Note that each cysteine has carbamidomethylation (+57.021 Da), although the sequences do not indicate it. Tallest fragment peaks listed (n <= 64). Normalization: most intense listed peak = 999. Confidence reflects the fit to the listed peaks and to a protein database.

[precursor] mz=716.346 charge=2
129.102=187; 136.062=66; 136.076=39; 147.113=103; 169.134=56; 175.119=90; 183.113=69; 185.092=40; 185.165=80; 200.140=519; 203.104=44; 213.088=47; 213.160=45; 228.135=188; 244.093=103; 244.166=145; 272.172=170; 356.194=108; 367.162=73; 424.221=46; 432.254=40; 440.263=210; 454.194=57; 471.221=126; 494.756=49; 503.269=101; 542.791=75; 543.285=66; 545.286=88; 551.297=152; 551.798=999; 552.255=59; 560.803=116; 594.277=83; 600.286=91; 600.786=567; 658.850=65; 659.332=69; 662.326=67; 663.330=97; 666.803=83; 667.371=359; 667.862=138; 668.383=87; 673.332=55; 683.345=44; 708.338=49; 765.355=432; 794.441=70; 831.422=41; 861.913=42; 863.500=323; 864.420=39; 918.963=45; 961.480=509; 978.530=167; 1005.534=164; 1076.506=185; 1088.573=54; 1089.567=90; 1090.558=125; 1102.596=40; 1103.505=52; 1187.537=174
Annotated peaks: a2 at 200.14 | y8 at 961.48 | y6 at 765.36 | y8-H3PO4 at 863.50 | b2 at 228.14 | y1-H2O at 129.10 | y9 at 1076.51 | y10-NH3 at 1187.54 | y9-H3PO4 at 978.53 | y2 at 244.17 | b4 at 471.22 | b10-H3PO4 at 1090.56 | b3 at 356.19 | y1 at 147.11 | internal-QD at 244.09 | y10-NH3++ at 594.28 | y11++ at 659.33 | b4-NH3 at 454.19 | internal-DP at 213.09 | internal-DP-CO at 185.09 | y8-H3PO4++ at 432.25 | y7 at 864.42
Call: NLQDPVPKES[+79.9663]PK - 99%
Formula: C59H99N16O23P; Cleavages seen: 8 of 11; Observed mass: 1430.677 Da

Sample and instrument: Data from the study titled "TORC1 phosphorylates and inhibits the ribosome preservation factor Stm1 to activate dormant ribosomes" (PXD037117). Species in the dataset: Saccharomyces cerevisiae and Homo sapiens. Recorded for this sample: extract: phosphopeptides (Fe(III)-IMAC enrichment). Tandem mass spectra were obtained on Orbitrap Fusion Lumos.